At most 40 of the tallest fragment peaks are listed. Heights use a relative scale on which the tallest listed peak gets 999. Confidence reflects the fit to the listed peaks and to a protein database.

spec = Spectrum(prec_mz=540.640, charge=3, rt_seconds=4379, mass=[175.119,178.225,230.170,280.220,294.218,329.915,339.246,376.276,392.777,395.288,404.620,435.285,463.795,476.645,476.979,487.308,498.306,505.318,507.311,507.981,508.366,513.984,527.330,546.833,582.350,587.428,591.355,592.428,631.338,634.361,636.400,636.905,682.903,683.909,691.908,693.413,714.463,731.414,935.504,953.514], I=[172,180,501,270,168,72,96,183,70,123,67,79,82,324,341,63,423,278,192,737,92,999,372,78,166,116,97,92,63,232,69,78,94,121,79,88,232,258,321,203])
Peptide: [+229.1629]-K[+229.1629]PGAGGS[+79.9663]PALAR 0.99
Modified residues: a TMT 6/10/11-plex tag on the N-terminus, a TMT 6/10/11-plex tag on K1 and phosphorylation on S7 | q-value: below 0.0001 | Protein match: MAP7 domain-containing protein 1 (Map7d1, A2AJI0) | Location: 395-406 | Measured neutral mass: 1618.898 Da | Order not fixed by the main ion series: P2-G5, P8-A9, L10-A11
Peaks accounted for: 175.119 -> y1, 230.170 -> intact tag, 294.218 -> b1(2+), 435.285 -> b5(2+), 463.795 -> b6(2+), 498.306 -> b7-H3PO4(2+), 507.981 -> precursor-H3PO4(3+), 527.330 -> y5, 546.833 -> b8-H3PO4(2+), 582.350 -> b9-H3PO4(2+), 587.428 -> b1, 631.338 -> b9(2+), 935.504 -> y11-H3PO4

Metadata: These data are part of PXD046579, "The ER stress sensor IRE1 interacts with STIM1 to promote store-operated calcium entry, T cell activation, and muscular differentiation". The sample material stems from Mus musculus. The sample: strain: mouse embryonic fibroblasts; material: cells; medium: 25 mM glucose medium; extract: Fe-NTA phosphopeptide enrichment; mixed genotypes: IRE1 knockout and IRE1 knockout with IRE1-HA re-expression. Proteolysis was carried out with trypsin. Instrument used: Orbitrap Fusion Lumos. Fragmentation used: HCD.